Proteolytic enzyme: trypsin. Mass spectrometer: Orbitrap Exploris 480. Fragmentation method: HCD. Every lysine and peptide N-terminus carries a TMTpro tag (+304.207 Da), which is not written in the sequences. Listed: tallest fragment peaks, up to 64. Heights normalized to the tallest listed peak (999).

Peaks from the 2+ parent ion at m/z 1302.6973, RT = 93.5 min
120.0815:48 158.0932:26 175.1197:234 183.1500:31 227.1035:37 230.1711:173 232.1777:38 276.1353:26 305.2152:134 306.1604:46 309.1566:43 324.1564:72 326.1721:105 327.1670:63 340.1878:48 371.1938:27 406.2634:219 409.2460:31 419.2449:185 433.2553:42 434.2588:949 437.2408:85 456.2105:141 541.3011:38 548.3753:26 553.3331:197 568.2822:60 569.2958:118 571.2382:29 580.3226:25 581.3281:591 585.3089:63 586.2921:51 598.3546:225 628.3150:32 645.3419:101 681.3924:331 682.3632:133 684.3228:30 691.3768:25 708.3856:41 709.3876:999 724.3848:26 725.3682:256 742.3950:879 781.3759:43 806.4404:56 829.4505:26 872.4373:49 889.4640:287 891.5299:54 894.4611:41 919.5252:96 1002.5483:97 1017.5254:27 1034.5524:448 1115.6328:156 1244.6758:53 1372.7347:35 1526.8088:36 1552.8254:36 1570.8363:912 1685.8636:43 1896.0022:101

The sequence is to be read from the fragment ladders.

Converting the precursor at m/z 1302.6973 (2+) to neutral mass gives 2603.380 Da.

From a start of water plus a proton (19.018), the y ions read from the C-terminal end:
y1 175.1197: +156.1019 = R
y2 306.1604: +131.0407 = M
y3 419.2449: +113.0845 = L/I
y5 645.3419: +226.0970 = possibly E + P
y6 742.3950: +97.0531 = P
y7 889.4640: +147.0690 = F
y8 1002.5483: +113.0843 = L/I
y9 1115.6328: +113.0845 = L/I
y10 1244.6758: +129.0430 = E
y11 1372.7347: +128.0589 = Q
y13 1570.8363: +198.1016 = possibly P + T
y14 1685.8636: +115.0273 = D
y16 1896.0022: +210.1386 = possibly L/I + P
MH+ exceeds the last y ion by 708.39, corresponding to unidentified residues

b fragments, read from the N-terminus, starting with one proton (1.007):
b1 434.2588: +433.2515 = E with the terminal +304.21
b2 581.3281: +147.0693 = F
b3 709.3876: +128.0595 = Q
b4 806.4404: +97.0528 = P
b5 919.5252: +113.0848 = L/I
b6 1034.5524: +115.0272 = D

What the steps support is EFQPLD[198.1016 Da]QELLFP[226.0970 Da]LMR; they leave the rest open. Mass does not tell L from I, so L stands for either.

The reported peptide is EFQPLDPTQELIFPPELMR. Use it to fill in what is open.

PT accounts for the 198.1016 gap (calc. 198.100).
PE accounts for the 226.0970 gap (calc. 226.095).
Whole peptide: calculated 2603.363 Da, measured 2603.380.

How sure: 99%
Fragment ions:
mz,ion
175.1197,y1
306.1604,y2
419.2449,y3
645.3419,y5
742.3950,y6
889.4640,y7
1002.5483,y8
1115.6328,y9
1244.6758,y10
1372.7347,y11
1570.8363,y13
1685.8636,y14
1896.0022,y16
434.2588,b1
581.3281,b2
709.3876,b3
806.4404,b4
919.5252,b5
1034.5524,b6
158.0932,y1-NH3
628.3150,y5-NH3
724.3848,y6-H2O
725.3682,y6-NH3
872.4373,y7-NH3
1552.8254,y13-H2O
691.3768,b3-H2O
1017.5254,b6-NH3
406.2634,a1
553.3331,a2
681.3924,a3
891.5299,a5
227.1035,int(PE)
276.1353,int(FQ)
309.1566,int(PTQ-H2O)
324.1564,int(PPE)
326.1721,int(PLD)
327.1670,int(PTQ)
340.1878,int(PEL)
371.1938,int(QEL)
437.2408,int(PPEL)
456.2105,int(PTQE)
568.2822,int(PPELM)
569.2958,int(PTQEL)
120.0815,Imm-F
305.2152,intact tag